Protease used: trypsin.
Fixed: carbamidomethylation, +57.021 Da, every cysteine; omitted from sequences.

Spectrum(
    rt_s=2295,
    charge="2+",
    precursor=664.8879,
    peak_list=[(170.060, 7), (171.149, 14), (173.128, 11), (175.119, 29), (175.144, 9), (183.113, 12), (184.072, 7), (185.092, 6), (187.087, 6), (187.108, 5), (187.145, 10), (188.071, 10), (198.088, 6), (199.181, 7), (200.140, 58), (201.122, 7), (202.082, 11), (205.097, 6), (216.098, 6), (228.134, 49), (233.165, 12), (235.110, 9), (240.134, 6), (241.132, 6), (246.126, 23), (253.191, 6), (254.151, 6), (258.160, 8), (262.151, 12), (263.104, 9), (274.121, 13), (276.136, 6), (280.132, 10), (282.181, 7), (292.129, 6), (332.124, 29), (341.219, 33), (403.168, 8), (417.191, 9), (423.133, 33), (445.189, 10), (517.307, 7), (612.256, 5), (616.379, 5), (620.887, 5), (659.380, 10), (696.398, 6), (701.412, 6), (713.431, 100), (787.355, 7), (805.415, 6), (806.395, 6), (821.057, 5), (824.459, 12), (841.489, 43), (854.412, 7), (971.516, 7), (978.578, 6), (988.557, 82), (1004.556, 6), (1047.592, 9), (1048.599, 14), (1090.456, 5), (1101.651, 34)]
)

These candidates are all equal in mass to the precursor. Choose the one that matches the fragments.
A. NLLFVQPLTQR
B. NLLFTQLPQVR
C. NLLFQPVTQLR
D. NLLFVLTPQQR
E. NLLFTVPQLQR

Chosen: C (NLLFQPVTQLR).

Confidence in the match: firm, 99%
Identified fragments: 173.128 is internal-VT-CO | 175.119 is y1 | 183.113 is internal-VT-H2O | 200.140 is a2 | 201.122 is internal-VT | 228.134 is b2 | 276.136 is internal-FQ | 341.219 is b3 | 517.307 is y4 | 616.379 is y5 | 696.398 is y6-NH3 | 713.431 is y6 | 824.459 is y7-NH3 | 841.489 is y7 | 988.557 is y8 | 1101.651 is y9